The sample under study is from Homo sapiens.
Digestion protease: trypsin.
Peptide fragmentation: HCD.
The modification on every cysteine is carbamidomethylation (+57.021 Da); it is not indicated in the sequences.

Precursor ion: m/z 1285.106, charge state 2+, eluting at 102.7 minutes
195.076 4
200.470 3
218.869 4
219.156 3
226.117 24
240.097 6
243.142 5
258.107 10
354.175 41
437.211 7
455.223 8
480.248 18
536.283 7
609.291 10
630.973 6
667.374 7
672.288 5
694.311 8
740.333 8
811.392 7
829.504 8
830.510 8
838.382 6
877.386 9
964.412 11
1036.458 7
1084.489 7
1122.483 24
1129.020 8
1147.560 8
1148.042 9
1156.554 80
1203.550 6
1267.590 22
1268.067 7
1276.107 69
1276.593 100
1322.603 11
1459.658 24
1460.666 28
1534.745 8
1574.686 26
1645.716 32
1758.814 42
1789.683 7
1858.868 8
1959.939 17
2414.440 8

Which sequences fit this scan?
* EQPQQTVIADHSLSASHMETTMK - 99%

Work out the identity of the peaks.
226.117 int. QP | 240.097 b2-H2O | 258.107 b2 | 354.175 int. QPQ | 437.211 int. IADH | 455.223 int. PQQT | 480.248 y4 | 609.291 y5 | 667.374 int. PQQTVI | 694.311 b6-H2O | 740.333 y6 | 811.392 b7 | 877.386 y7 | 964.412 y8 | 1122.483 y10 | 1147.560 y21-H2O(2+) | 1148.042 y21-NH3(2+) | 1156.554 y21(2+) | 1203.550 b22-NH3(2+) | 1276.107 prec-H2O(2+) | 1276.593 prec-NH3(2+) | 1322.603 y12 | 1459.658 y13 | 1460.666 y13+i | 1534.745 b14 | 1574.686 y14 | 1645.716 y15 | 1758.814 y16

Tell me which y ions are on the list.
y4, y5, y6, y7, y8, y10, y12, y13, y14, y15, y16 and y21.

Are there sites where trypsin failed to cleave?
The peptide contains none.

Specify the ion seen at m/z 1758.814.
m/z 1758.814 is assigned as y16, that is, the last 16 residues (IADHSLSASHMETTMK), charge 1+.

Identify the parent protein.
THO complex subunit 5 (THOC5, Q13769), residues 455 to 477.